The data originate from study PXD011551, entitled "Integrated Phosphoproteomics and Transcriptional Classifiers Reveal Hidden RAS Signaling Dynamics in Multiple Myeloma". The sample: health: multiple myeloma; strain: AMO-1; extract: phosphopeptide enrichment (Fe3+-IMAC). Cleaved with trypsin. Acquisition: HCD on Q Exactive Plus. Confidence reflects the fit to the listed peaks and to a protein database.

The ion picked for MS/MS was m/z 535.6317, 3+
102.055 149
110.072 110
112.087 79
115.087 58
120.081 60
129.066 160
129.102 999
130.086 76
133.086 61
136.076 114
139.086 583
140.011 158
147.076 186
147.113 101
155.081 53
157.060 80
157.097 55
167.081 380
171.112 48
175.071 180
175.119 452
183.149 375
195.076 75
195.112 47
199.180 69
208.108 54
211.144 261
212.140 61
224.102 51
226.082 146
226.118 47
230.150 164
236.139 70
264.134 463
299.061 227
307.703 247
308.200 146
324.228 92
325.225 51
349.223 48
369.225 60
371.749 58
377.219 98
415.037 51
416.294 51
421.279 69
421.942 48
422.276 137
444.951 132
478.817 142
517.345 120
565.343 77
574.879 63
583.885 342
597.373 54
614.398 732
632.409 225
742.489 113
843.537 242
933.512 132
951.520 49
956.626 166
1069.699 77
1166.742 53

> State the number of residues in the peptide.
14 residues.

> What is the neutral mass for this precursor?
1603.873 Da, calculated as (m/z − 1.00728) × 3.

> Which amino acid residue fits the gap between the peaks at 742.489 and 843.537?
The two peaks differ by 101.048; this matches threonine (T), residue mass 101.048.

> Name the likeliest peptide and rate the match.
SSS(ph)PPILTKPTLKR
Chance of being right: 85%
Other candidates: SS(ph)SPPILTKPTLKR (prob. 5%)
These differ only in where the modification sits.

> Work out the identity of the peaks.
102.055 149 n/a
110.072 110 n/a
112.087 79 imm R-NH3
115.087 58 n/a
120.081 60 n/a
129.066 160 n/a
129.102 999 n/a
130.086 76 n/a
133.086 61 n/a
136.076 114 n/a
139.086 583 n/a
140.011 158 n/a
147.076 186 a2
147.113 101 n/a
155.081 53 n/a
157.060 80 b2-H2O
157.097 55 n/a
167.081 380 n/a
171.112 48 n/a
175.071 180 b2
175.119 452 y1
183.149 375 n/a
195.076 75 n/a
195.112 47 n/a
199.180 69 n/a
208.108 54 n/a
211.144 261 n/a
212.140 61 n/a
224.102 51 n/a
226.082 146 n/a
226.118 47 n/a
230.150 164 n/a
236.139 70 n/a
264.134 463 n/a
299.061 227 n/a
307.703 247 y5 2+
308.200 146 n/a
324.228 92 int(PIL)
325.225 51 n/a
349.223 48 n/a
369.225 60 n/a
371.749 58 y6 2+
377.219 98 n/a
415.037 51 n/a
416.294 51 y3
421.279 69 int(PPIL)
421.942 48 y11 3+
422.276 137 y7 2+
444.951 132 n/a
478.817 142 y8 2+
517.345 120 y4
565.343 77 n/a
574.879 63 y10-H2O 2+
583.885 342 y10 2+
597.373 54 y5-NH3
614.398 732 y5
632.409 225 y11 2+
742.489 113 y6
843.537 242 y7
933.512 132 n/a
951.520 49 n/a
956.626 166 y8
1069.699 77 y9
1166.742 53 y10